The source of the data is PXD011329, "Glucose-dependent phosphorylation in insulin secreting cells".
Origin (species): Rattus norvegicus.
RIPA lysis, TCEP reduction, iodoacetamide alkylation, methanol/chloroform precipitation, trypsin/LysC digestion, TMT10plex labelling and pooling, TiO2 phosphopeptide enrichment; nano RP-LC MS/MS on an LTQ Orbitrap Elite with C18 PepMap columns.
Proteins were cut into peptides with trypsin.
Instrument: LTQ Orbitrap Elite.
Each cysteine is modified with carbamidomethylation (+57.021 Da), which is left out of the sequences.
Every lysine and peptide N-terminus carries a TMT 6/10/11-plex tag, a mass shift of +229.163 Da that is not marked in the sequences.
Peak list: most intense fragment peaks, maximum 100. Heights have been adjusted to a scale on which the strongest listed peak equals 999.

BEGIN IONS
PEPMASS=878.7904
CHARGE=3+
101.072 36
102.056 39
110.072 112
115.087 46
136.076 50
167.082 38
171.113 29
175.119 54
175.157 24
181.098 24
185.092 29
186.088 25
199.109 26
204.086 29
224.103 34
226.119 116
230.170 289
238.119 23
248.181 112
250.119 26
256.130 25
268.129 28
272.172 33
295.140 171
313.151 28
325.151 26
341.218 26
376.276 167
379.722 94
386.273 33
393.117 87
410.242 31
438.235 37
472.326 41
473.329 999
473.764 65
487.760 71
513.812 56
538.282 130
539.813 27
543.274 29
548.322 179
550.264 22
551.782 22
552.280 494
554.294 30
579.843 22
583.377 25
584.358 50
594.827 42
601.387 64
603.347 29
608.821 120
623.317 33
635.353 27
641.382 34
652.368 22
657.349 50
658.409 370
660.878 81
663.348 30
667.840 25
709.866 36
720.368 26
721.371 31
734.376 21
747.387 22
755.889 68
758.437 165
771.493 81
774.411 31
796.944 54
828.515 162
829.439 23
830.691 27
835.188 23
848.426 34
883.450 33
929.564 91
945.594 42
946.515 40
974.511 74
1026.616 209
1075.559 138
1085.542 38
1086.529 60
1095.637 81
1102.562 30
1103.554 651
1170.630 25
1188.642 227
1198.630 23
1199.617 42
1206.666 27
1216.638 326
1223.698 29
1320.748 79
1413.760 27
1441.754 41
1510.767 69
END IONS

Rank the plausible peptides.
RLSGDSEEIPQS[Phospho]PTGLGQPK (confidence 99%)

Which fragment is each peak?
376.276 = y_1, 473.329 = y_2, 601.387 = y_3, 658.409 = y_4, 771.493 = y_5, 828.515 = y_6, 929.564 = y_7, 1026.616 = y_8, 513.812 = y_8^2+, 709.866 = y_11^2+, 386.273 = b_1, 758.437 = b_5, 379.722 = b_5^2+, 974.511 = b_7, 487.760 = b_7^2+, 1103.554 = b_8, 552.280 = b_8^2+, 1216.638 = b_9, 608.821 = b_9^2+, 657.349 = b_10^2+, 1441.754 = b_11, 721.371 = b_11^2+, 583.377 = y_3-H2O, 584.358 = y_3-NH3, 641.382 = y_4-NH3, 1095.637 = y_9-H3PO4, 548.322 = y_9-H3PO4^2+, 1223.698 = y_10-H3PO4, 1320.748 = y_11-H3PO4, 660.878 = y_11-H3PO4^2+, 1085.542 = b_8-H2O, 1086.529 = b_8-NH3, 543.274 = b_8-H2O^2+, 1198.630 = b_9-H2O, 1199.617 = b_9-NH3, 1510.767 = b_12-H3PO4, 755.889 = b_12-H3PO4^2+, 883.450 = b_15-H3PO4^2+, 946.515 = a_7, 1075.559 = a_8, 1188.642 = a_9, 1413.760 = a_11, 171.113 = int GL, 181.098 = int PT-H2O, 186.088 = int GQ, 199.109 = int PT, 226.119 = int PQ, 238.119 = int PTG-H2O, 256.130 = int PTG, 393.117 = int PQS[Phospho], 554.294 = int PTGLGQ, 101.072 = imm Q, 102.056 = imm E, 230.170 = cleaved tag

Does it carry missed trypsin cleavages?
Number missed: 1, directly after R1.

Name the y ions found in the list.
y1, y2, y3, y4, y5, y6, y7, y8 and y11.

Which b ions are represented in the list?
b1, b5, b7, b8, b9, b10 and b11.